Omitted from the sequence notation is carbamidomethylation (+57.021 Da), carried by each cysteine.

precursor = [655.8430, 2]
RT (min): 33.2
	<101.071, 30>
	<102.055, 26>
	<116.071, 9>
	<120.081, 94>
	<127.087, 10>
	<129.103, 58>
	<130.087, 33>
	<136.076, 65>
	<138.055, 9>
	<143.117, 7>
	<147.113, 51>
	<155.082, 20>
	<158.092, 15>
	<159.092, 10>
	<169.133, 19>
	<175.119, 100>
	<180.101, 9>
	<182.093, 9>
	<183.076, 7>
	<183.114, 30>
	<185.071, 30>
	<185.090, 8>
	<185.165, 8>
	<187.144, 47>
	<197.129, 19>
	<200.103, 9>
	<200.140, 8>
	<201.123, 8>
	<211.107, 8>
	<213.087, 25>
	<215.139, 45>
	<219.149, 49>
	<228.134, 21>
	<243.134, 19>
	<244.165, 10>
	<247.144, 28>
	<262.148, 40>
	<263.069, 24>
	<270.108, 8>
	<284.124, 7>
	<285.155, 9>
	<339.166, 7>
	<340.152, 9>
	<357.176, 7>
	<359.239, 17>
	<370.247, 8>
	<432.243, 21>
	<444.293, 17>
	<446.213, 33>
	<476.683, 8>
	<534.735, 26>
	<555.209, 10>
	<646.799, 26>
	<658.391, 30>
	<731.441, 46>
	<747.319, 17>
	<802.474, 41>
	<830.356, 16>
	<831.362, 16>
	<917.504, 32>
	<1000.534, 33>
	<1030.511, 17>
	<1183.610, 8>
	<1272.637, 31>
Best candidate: FVM(ox)DAGTTVVVR [fairly confident, 90%]
Chemical formula: C57H95N15O18S
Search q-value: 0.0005
From protein: Eukaryotic translation initiation factor 3 subunit D (PTTT1_LOCUS9640, A0A8J9S1W0)
Residues: 209-220
Species: Phaeodactylum tricornutum
Observed mass: 1309.671 Da
Fragment ions: 120.081 = imm. F, 158.092 = y1-NH3+, 175.119 = y1+, 219.149 = a2+, 247.144 = b2+, 731.441 = y7+, 802.474 = y8+, 917.504 = y9+

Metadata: The sample was obtained from Phaeodactylum tricornutum. Sample conditions: strain: Pt1 CCMP2561; material: cells; time: 7 days. Digestion was done with trypsin. MS/MS on Q Exactive HF, fragmentation by HCD.